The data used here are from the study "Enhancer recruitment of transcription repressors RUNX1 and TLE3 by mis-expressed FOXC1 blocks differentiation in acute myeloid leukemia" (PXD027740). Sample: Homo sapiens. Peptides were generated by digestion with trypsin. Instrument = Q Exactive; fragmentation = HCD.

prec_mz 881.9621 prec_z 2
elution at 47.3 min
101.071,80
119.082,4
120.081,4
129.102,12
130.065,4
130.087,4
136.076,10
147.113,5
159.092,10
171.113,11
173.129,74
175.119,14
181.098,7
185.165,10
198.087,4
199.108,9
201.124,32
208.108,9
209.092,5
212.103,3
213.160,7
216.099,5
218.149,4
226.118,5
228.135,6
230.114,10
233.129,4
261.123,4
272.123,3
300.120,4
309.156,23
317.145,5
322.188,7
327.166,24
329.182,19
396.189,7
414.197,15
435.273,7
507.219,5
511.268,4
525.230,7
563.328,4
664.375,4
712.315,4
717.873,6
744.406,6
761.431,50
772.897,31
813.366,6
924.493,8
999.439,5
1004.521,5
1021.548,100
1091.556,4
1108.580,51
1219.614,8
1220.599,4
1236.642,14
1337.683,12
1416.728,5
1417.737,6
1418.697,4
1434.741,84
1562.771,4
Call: TVQPTQSPYPTQLFR (confident, 99%)
Modifications: none
Molecular formula: C80H123N21O24
Calculated mass: 1761.9050 Da
Precursor mass error: +2.6 ppm
Intensity explained: 85%
Backbone bonds with an ion: 13 of 14
Source protein: ETS-related transcription factor Elf-1 (ELF1, P32519)
Residues: 370-384
Species: Homo sapiens
Residues the ladder does not order: T1-V2
Assignments:
- 175.119: y1
- 322.188: y2
- 435.273: y3
- 563.328: y4
- 664.375: y5
- 761.431: y6
- 924.493: y7
- 1021.548: y8
- 1108.580: y9
- 1236.642: y10
- 1337.683: y11
- 1434.741: y12
- 717.873: y12++
- 201.124: b2
- 329.182: b3
- 744.406: y6-NH3
- 1004.521: y8-NH3
- 1091.556: y9-NH3
- 1219.614: y10-NH3
- 1416.728: y12-H2O
- 772.897: y13-H2O++
- 173.129: a2
- 171.113: int. PT-CO
- 181.098: int. PT-H2O
- 198.087: int. QS-H2O
- 199.108: int. PT
- 212.103: int. TQ-H2O
- 216.099: int. QS
- 226.118: int. QP
- 228.135: int. VQ
- 230.114: int. TQ
- 233.129: int. PY-CO
- 261.123: int. PY
- 309.156: int. QPT-H2O
- 317.145: int. TQS
- 327.166: int. QPT
- 414.197: int. PTQS
- 101.071: Imm-Q
- 120.081: Imm-F
- 136.076: Imm-Y
- 1417.737: y12-H2O isotope